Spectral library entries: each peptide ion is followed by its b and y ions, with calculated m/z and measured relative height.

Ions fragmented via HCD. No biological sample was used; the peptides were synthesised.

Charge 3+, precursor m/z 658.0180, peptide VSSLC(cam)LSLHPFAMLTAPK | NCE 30
[147.1128]=9 (y1)|[187.1077]=41 (b2)|[244.1656]=84 (y2)|[315.2027]=17 (y3)|
[488.2702]=8 (y9²⁺)|[556.7997]=7 (y10²⁺)|[656.8577]=20 (y12²⁺)|[713.3998]=45 (y13²⁺)|
[793.4151]=78 (y14²⁺)|[849.9572]=25 (y15²⁺)|[878.4804]=6 (y8)|[893.4731]=51 (y16²⁺)|
[936.9891]=62 (y17²⁺)|[975.5332]=100 (y9)|[1112.5922]=33 (y10)|[1312.6719]=6 (b12)|
[1312.7083]=6 (y12)

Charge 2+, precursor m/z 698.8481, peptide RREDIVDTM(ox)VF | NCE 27
[166.0863]=2 (y1)|[265.1547]=4 (y2)|[313.2095]=5 (b2)|[335.6852]=1 (b5²⁺)|
[385.2194]=3 (b6²⁺)|[412.1901]=2 (y3)|[442.2521]=1 (b3)|[442.7329]=100 (b7²⁺)|
[493.2567]=5 (b8²⁺)|[513.2377]=14 (y4)|[557.2791]=21 (b4)|[566.7744]=24 (b9²⁺)|
[616.3086]=18 (b10²⁺)|[628.2647]=1 (y5)|[670.3631]=2 (b5)|[769.4315]=2 (b6)|
[840.4172]=4 (y7)|[884.4584]=22 (b7)|[1132.5415]=1 (b9)

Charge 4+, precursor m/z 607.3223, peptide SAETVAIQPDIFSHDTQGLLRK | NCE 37
[147.1128]=43 (y1)|[159.0764]=56 (b2)|[288.1190]=23 (b3)|[303.2139]=7 (y2)|
[389.1667]=17 (b4)|[416.2980]=10 (y3)|[529.3820]=7 (y4)|[534.3015]=27 (y9²⁺)|
[542.9581]=5 (y14³⁺)|[559.2722]=26 (b6)|[577.8174]=34 (y10²⁺)|[586.4035]=26 (y5)|
[651.3517]=41 (y11²⁺)|[707.8937]=38 (y12²⁺)|[714.4621]=12 (y6)|[765.4072]=17 (y13²⁺)|
[813.9335]=100 (y14²⁺)|[815.5098]=43 (y7)|[930.5367]=45 (y8)|[934.5049]=7 (y16²⁺)|
[1067.5956]=33 (y9)|[1154.6277]=46 (y10)|[1301.6960]=29 (y11)|[1414.7802]=5 (y12)

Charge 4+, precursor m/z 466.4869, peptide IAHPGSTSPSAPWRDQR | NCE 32
[175.1190]=5 (y1)|[185.1284]=2 (b2)|[282.1505]=1 (b6²⁺)|[286.4841]=1 (y6³⁺)|
[303.1775]=79 (y2)|[310.1631]=1 (y7³⁺)|[322.1874]=31 (b3)|[371.5247]=29 (y9³⁺)|
[380.6961]=1 (y5²⁺)|[418.2045]=1 (y3)|[429.2225]=14 (y6²⁺)|[464.7410]=13 (y7²⁺)|
[476.2616]=4 (b5)|[508.2570]=48 (y8²⁺)|[514.5867]=1 (y14³⁺)|[556.7834]=100 (y9²⁺)|
[563.2936]=7 (b6)|[600.2994]=12 (y10²⁺)|[650.8233]=3 (y11²⁺)|[664.3413]=8 (b7)|
[694.3393]=1 (y12²⁺)|[722.8500]=3 (y13²⁺)|[723.3679]=4 (b14²⁺)|[751.3734]=5 (b8)|
[771.3764]=11 (y14²⁺)

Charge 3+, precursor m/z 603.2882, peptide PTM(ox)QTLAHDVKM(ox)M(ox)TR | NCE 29
[175.1190]=30 (y1)|[199.1077]=51 (b2)|[349.6698]=12 (y5²⁺)|[399.2040]=33 (y6²⁺)|
[423.2020]=11 (y3)|[448.7184]=16 (b8²⁺)|[456.7175]=22 (y7²⁺)|[506.2318]=100 (b9²⁺)|
[555.7661]=15 (b10²⁺)|[560.7655]=31 (y9²⁺)|[570.2374]=17 (y4)|[617.3076]=19 (y10²⁺)|
[667.8314]=53 (y11²⁺)|[698.3324]=40 (y5)|[731.8607]=55 (y12²⁺)|[759.3705]=18 (b7)|
[805.3784]=76 (y13²⁺)|[855.9022]=68 (y14²⁺)|[912.4277]=19 (y7)|[1011.4564]=27 (b9)

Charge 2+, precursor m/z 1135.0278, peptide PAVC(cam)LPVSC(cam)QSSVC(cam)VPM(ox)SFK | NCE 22
[147.1128]=1 (y1)|[169.0972]=5 (b2)|[268.1656]=12 (b3)|[294.1812]=2 (y2)|
[381.2133]=4 (y3)|[428.1962]=24 (b4)|[528.2487]=2 (y4)|[541.2803]=69 (b5)|
[625.3014]=100 (y5)|[638.3331]=4 (b6)|[724.3698]=9 (y6)|[737.4014]=21 (b7)|
[824.4335]=7 (b8)|[864.8913]=13 (y15²⁺)|[884.4005]=23 (y7)|[921.4333]=7 (y16²⁺)|
[983.4689]=5 (y8)|[984.4641]=5 (b9)|[1001.4487]=13 (y17²⁺)|[1050.9829]=7 (y18²⁺)|
[1070.5009]=8 (y9)|[1086.5015]=2 (y19²⁺)|[1112.5227]=9 (b10)|[1157.5330]=11 (y10)|
[1199.5547]=4 (b11)|[1285.5916]=7 (y11)|[1286.5868]=5 (b12)|[1385.6552]=12 (b13)|
[1445.6222]=10 (y12)|[1532.6542]=22 (y13)|[1545.6858]=6 (b14)|[1631.7227]=3 (y14)|
[1644.7543]=42 (b15)|[1728.7754]=75 (y15)|[1841.8595]=8 (y16)

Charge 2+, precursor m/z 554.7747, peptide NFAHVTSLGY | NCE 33
[182.0812]=100 (y1)|[239.1026]=86 (y2)|[262.1186]=5 (b2)|[333.1557]=3 (b3)|
[335.6690]=1 (b6²⁺)|[352.1867]=3 (y3)|[379.1850]=1 (b7²⁺)|[424.2191]=1 (y8²⁺)|
[435.7271]=1 (b8²⁺)|[439.2187]=1 (y4)|[464.2378]=1 (b9²⁺)|[470.2146]=28 (b4)|
[540.2664]=1 (y5)|[569.2831]=26 (b5)|[639.3348]=1 (y6)|[670.3307]=12 (b6)|
[757.3628]=14 (b7)|[776.3937]=1 (y7)|[847.4308]=2 (y8)|[870.4468]=5 (b8)|
[927.4683]=10 (b9)|[994.4993]=1 (y9)

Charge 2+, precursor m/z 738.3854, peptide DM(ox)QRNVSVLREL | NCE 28
[132.1019]=1 (y1)|[261.1445]=2 (y2)|[263.0696]=4 (b2)|[417.2456]=6 (y3)|
[424.1900]=1 (b7²⁺)|[530.3297]=5 (y4)|[547.2293]=2 (b4)|[607.3542]=7 (y10²⁺)|
[608.3168]=14 (b10²⁺)|[629.3981]=2 (y5)|[672.8381]=13 (b11²⁺)|[680.8719]=100 (y11²⁺)|
[716.4301]=13 (y6)|[760.3406]=2 (b6)|[815.4985]=5 (y7)|[847.3727]=3 (b7)|
[929.5414]=11 (y8)|[946.4411]=7 (b8)|[1059.5251]=4 (b9)

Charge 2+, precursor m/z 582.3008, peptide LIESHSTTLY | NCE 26
[182.0812]=100 (y1)|[227.1754]=25 (b2)|[295.1652]=37 (y2)|[356.2180]=2 (b3)|
[396.2129]=2 (y3)|[435.2218]=10 (b8²⁺)|[491.7638]=8 (b9²⁺)|[580.3090]=4 (b5)|
[667.3409]=5 (b6)|[721.3515]=2 (y6)|[768.3887]=10 (b7)|[808.3835]=8 (y7)|
[869.4363]=83 (b8)|[937.4261]=57 (y8)|[982.5204]=55 (b9)|[1050.5103]=10 (y9)

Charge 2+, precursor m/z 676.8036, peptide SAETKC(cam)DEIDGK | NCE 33
[147.1128]=9 (y1)|[159.0764]=6 (b2)|[204.1343]=14 (y2)|[288.1190]=4 (b3)|
[319.1612]=6 (y3)|[482.7238]=3 (y8²⁺)|[533.2477]=4 (y9²⁺)|[597.7690]=4 (y10²⁺)|
[676.3148]=100 (y6)|[836.3455]=9 (y7)|[964.4404]=6 (y8)|[1149.4729]=3 (b10)

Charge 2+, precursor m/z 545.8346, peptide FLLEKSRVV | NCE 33
[217.1547]=1 (y2)|[261.1598]=51 (b2)|[294.6950]=4 (y5²⁺)|[359.2163]=5 (y6²⁺)|
[373.2558]=3 (y3)|[374.2438]=6 (b3)|[415.7584]=40 (y7²⁺)|[437.7609]=8 (b7²⁺)|
[460.2878]=25 (y4)|[472.3004]=27 (y8²⁺)|[487.2951]=3 (b8²⁺)|[503.2864]=2 (b4)|
[588.3828]=48 (y5)|[717.4254]=71 (y6)|[830.5094]=100 (y7)|[874.5145]=1 (b7)|
[943.5935]=7 (y8)

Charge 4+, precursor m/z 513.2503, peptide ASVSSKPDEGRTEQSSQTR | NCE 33
[159.0764]=13 (b2)|[175.1190]=3 (y1)|[540.2642]=9 (y14³⁺)|[575.2840]=5 (y10²⁺)|
[592.2783]=7 (b17³⁺)|[598.2855]=49 (y16³⁺)|[631.3083]=38 (y17³⁺)|[639.8053]=16 (y11²⁺)|
[660.3190]=17 (y18³⁺)|[697.3187]=6 (y12²⁺)|[745.8452]=100 (y13²⁺)|[853.4086]=5 (y15²⁺)|
[896.9246]=7 (y16²⁺)

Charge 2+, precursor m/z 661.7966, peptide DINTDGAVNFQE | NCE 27
[148.0604]=100 (y1)|[229.1183]=35 (b2)|[276.1190]=34 (y2)|[343.1612]=23 (b3)|
[423.1874]=18 (y3)|[444.2089]=21 (b4)|[537.2303]=15 (y4)|[559.2358]=10 (b5)|
[687.2944]=23 (b7)|[786.3629]=24 (b8)|[900.4058]=13 (b9)